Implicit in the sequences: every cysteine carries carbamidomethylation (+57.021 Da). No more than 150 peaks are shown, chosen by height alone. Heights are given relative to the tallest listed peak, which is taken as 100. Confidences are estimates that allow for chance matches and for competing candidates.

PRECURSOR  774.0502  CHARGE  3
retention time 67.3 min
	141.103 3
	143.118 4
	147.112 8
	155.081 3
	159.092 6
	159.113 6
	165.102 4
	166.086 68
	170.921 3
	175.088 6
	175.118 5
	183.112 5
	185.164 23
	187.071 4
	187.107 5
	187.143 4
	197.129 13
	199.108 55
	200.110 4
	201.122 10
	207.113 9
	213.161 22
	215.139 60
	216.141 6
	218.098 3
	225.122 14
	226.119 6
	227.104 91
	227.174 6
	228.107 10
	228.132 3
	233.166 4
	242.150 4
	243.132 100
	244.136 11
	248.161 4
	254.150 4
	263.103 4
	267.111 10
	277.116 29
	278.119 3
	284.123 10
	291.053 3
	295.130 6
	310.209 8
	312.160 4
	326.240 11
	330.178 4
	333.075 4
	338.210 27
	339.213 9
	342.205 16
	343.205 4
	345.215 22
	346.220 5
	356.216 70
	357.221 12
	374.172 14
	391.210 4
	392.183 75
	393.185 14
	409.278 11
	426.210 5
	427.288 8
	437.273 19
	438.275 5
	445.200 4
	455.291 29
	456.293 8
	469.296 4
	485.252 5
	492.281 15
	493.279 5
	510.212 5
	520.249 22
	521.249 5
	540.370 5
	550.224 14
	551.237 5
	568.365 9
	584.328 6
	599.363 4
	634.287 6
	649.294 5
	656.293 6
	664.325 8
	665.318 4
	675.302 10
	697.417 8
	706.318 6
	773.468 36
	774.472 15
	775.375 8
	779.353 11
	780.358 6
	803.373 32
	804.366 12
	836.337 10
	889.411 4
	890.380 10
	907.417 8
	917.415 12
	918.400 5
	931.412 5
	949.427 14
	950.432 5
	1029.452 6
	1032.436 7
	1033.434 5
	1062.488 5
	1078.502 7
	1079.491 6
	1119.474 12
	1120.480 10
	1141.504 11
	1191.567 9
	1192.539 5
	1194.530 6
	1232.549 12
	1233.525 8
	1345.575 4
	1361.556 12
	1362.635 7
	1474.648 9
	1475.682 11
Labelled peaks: int PG 155.081, y1 166.086, int LS-H2O 183.112, int LV-CO 185.164, int GE 187.071, int EP-CO 199.108, int EP-CO+i 200.110, int LS 201.122, int LV 213.161, a2 215.139, a2+i 216.141, b2-H2O 225.122, int EP 227.104, int LL 227.174, int EP+i 228.107, b2 243.132, b2+i 244.136, int PGV 254.150, int HE 267.111, y2-H2O 277.116, y2-H2O+i 278.119, int EPG 284.123, y2 295.130, b3-H2O 338.210, b3-H2O+i 339.213, int VIE 342.205, b3 356.216, b3+i 357.221, y3-H2O 374.172, int PGVH 391.210, y3 392.183, y3+i 393.185, b4-H2O 437.273, b4-H2O+i 438.275, b4 455.291, b4+i 456.293, int PGVHE 520.249, int PGVHE+i 521.249, b5 568.365, y6 675.302, b6 697.417, y15-H2O²⁺ 803.373, y10-H2O 1079.491, y11 1194.530
Top hit: ELLVIELSDNPGVHEPGEPEF
Assignment confidence: 99%
Monoisotopic mass: 2319.1271 Da
Precursor error: +0.7 ppm
Cleavages seen: 10 of 20
Source protein: Carboxypeptidase E (CPE, P16870)
Protein's organism: Homo sapiens
Termini: one end was not made by the enzyme
Residues the ladder does not order: E1-L2, L7-N10, P11-E15, P16-E18

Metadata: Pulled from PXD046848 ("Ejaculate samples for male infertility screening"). In terms of species, the sample is from Homo sapiens. Sample conditions: material: spermatozoa; clinical group: healthy normozoospermic fertile. Digestion enzyme: trypsin. Source instrument: Q Exactive HF.